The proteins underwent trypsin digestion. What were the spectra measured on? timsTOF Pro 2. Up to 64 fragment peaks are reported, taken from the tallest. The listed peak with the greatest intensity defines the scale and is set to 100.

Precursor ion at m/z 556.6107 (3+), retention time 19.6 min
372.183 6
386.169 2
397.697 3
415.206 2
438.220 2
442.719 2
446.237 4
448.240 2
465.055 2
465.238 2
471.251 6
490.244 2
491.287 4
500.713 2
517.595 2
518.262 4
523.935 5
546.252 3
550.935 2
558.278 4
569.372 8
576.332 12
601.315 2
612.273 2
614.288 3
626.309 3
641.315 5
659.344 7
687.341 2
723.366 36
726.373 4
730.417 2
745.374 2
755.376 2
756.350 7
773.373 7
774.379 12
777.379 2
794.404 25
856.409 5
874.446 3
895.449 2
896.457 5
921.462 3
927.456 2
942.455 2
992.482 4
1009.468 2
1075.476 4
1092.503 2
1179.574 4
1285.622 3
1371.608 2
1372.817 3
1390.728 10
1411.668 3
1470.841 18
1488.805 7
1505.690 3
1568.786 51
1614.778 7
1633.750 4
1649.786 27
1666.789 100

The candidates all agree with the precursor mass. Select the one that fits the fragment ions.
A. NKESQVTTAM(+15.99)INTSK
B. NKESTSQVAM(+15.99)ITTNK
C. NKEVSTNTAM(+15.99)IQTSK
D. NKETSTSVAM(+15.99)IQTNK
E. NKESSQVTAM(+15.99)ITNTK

(C)
Matched b and y ions per candidate: 1 for A, 5 for B, 11 for C, 1 for D and 9 for E.

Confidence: 99%
Explained peaks: b3 at 372.183, y8²⁺ at 448.240, b4 at 471.251, precursor-NH3³⁺ at 550.935, b5 at 558.278, y5 at 576.332, b6-H2O at 641.315, b6 at 659.344, y6 at 723.366, a7 at 745.374, b7-H2O at 755.376, b7-NH3 at 756.350, b7 at 773.373, y7-NH3 at 777.379, y7 at 794.404, b8-H2O at 856.409, y8 at 895.449, b9-H2O at 927.456, y9-NH3 at 992.482, b10-NH3 at 1075.476, b10 at 1092.503, y11-H2O at 1179.574